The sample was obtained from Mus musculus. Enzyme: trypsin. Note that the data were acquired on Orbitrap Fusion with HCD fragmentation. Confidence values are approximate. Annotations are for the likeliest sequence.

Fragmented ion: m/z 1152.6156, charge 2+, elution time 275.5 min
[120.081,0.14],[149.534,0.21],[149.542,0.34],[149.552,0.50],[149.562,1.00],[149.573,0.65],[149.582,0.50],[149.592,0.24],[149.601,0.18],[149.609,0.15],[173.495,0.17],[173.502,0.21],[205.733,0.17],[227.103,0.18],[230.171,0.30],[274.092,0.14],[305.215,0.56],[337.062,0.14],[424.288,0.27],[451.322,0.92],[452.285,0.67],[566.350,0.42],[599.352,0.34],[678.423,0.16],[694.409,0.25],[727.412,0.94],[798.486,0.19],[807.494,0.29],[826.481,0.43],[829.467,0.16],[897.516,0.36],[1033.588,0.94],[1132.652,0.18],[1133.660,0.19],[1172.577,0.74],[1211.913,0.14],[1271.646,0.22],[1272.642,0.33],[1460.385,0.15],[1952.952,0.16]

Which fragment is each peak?
451.32 = y1 +K(+304.21); 566.35 = y2 +D; 694.41 = y3 +Q; 807.49 = y4 +L; 1033.59 = y6 +PE; 1132.65 = y7 +V; 452.29 = b1 +(+304.21)-F; 599.35 = b2 +F; 727.41 = b3 +Q; 826.48 = b4 +V; 897.52 = b5 +A; 1172.58 = b7 +C(+57.02)D; 1271.65 = b8 +V; 424.29 = a1; 798.49 = a4; 227.10 = PE internal; 120.08 = immonium F; 305.22 = cleaved tag; 1133.66 = y7 13C; 1272.64 = b8 13C

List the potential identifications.
(+304.21)-FFQVAC(+57.02)DVPELQDK(+304.21)
Confidence in the match: confident

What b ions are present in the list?
b1, b2, b3, b4, b5, b7 and b8.

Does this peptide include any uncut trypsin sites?
None.

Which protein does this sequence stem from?
Ras GTPase-activating-like protein IQGAP1 (Iqgap1, Q9JKF1), residues 1265 to 1278.

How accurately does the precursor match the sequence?
The deviation from the calculated m/z of 1152.6131 is +2.1 ppm.